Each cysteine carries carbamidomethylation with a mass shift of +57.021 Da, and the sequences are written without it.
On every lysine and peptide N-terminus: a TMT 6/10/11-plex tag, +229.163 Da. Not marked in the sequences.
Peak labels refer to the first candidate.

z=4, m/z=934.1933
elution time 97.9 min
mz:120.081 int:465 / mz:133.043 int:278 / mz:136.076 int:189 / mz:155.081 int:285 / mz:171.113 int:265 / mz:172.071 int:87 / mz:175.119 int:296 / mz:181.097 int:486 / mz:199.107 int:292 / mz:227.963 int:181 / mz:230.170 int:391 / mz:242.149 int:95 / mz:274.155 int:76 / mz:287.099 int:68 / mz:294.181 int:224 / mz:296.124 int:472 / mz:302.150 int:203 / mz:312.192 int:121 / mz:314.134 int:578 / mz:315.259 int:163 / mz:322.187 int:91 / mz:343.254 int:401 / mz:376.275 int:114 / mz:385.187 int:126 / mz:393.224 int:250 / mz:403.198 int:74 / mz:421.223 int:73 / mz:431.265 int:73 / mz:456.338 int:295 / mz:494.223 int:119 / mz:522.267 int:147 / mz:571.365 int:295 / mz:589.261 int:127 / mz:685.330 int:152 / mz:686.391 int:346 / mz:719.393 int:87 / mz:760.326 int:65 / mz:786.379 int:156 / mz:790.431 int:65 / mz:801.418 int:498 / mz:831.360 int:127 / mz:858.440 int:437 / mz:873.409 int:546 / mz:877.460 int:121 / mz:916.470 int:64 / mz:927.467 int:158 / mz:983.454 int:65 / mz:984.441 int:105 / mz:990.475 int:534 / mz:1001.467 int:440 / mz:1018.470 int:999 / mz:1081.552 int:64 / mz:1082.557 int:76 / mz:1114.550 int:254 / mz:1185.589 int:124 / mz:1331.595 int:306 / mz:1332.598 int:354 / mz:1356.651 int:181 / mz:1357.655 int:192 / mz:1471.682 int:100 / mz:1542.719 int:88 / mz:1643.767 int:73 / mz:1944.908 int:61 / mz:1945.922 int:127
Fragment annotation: 120.081 [immonium F] | 133.043 [immonium C(cam)] | 136.076 [immonium Y] | 155.081 [PG internal] | 171.113 [PT-CO internal] | 172.071 [GN internal] | 175.119 [y1+] | 181.097 [PT-H2O internal] | 199.107 [PT internal] | 230.170 [tag ion] | 242.149 [LQ internal] | 287.099 [DGN internal] | 294.181 [PTI-H2O internal] | 296.124 [PTD-H2O internal] | 302.150 [FPG internal] | 312.192 [PTI internal] | 314.134 [PTD internal] | 315.259 [a1+] | 322.187 [y2+] | 343.254 [b1+] | 393.224 [y3+] | 403.198 [PGFT internal] | 456.338 [b2+] | 522.267 [y4+] | 571.365 [b3+] | 589.261 [PGFTAD internal] | 685.330 [y5+] | 686.391 [b4+] | 786.379 [y6+] | 801.418 [b5+] | 858.440 [b6+] | 873.409 [y7+] | 983.454 [y8-H2O+] | 984.441 [y8-NH3+] | 990.475 [a7+] | 1001.467 [y8+] | 1018.470 [b7+] | 1114.550 [y9+] | 1185.589 [y10+] | 1331.595 [b10+] | 1332.598 [b10+ iso1] | 1356.651 [y12+] | 1357.655 [y12+ iso1] | 1471.682 [y13+] | 1542.719 [y14+] | 1643.767 [y15+] | 1944.908 [y18+] | 1945.922 [y18+ iso1]
Putative IDs:
#1 IIDDDGCPTDPTIFPGFTADGNALQSTYEAFR: almost certain, 99%
Modifications: only the fixed ones; Theoretical neutral mass: 3732.7457 Da; Matched intensity: 89%; Observed mass: 3732.744 Da; Stretches of unproven order: P8-D10, P11-F14, P15-F17, G21-N22

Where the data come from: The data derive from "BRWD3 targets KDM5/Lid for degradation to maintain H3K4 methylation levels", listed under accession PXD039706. The origin of the sample is Drosophila melanogaster. The sample: material: embryos; time: 18-24 h after egg laying; extract: anti-HA immunoprecipitation; mixed conditions: BRWD3-HA IP and Oregon-R control IP, 3 replicates each. Peptides were produced with trypsin as the protease. Fragmentation was carried out by HCD, with Orbitrap Fusion as the instrument.